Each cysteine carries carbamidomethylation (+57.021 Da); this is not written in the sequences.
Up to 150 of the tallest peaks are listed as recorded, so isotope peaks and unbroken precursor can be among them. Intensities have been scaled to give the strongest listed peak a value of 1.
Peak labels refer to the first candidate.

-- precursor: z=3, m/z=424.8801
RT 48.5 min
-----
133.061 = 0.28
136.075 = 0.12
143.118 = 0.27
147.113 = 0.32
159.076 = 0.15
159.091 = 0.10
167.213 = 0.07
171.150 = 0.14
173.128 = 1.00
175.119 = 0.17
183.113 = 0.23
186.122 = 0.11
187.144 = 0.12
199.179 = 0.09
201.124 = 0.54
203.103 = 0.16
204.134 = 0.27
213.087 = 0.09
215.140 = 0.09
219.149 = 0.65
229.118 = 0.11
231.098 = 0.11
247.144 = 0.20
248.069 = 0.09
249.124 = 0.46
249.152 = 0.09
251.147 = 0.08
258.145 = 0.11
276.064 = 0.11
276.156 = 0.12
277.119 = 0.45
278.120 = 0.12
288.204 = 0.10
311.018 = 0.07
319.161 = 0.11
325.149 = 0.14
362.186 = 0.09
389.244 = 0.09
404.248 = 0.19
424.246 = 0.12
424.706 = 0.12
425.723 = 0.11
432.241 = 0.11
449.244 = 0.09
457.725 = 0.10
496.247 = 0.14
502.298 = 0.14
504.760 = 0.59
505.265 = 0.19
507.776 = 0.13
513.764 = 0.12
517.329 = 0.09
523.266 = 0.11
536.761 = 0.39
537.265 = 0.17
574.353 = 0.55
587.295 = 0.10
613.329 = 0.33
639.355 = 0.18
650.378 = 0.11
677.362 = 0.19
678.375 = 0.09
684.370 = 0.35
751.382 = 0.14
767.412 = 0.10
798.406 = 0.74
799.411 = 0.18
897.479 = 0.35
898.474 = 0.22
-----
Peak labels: y(1) +R at 175.119 | y(4) +VLD at 502.298 | y(5) +H at 639.355 | y(6) +Q at 767.412 | y(7)++ +M(ox) at 457.725 | y(9)++ +SA at 536.761 | b(2) +TV at 201.124 | y(9)-CH4SO++ at 504.760 | b(2)-H2O at 183.113 | a(2) at 173.128 | int. VSA at 258.145 | y(9)-CH4SO++ isotope at 505.265 | y(9)++ isotope at 537.265
Best hit: TVSAM(ox)QHVLDR
Confidence: 98%
PTMs: oxidation on M5
Monoisotopic mass: 1271.6292 Da
Matched intensity: 28%
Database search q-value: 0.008
Neutral mass: 1271.618 Da
Likely also present: VFEVNASHLEK, 3+, precursor 424.89. Ions: y(1) at 147.113 | b(2) at 247.144 | y(2) at 276.156 | y(5) at 613.329 | y(6) at 684.370 | y(7) at 798.406 | y(8) at 897.479

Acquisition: Organism: Cricetulus griseus. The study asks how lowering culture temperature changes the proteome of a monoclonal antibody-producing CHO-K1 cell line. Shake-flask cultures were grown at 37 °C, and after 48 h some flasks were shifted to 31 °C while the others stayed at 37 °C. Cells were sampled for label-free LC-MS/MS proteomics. Sample conditions: strain: CHO-K1 (monoclonal antibody producing); material: cells; medium: SFM-II; treatment: temperature shift to 31 °C. Proteins were cut into peptides with trypsin. Instrument = Orbitrap Eclipse; fragmentation = HCD.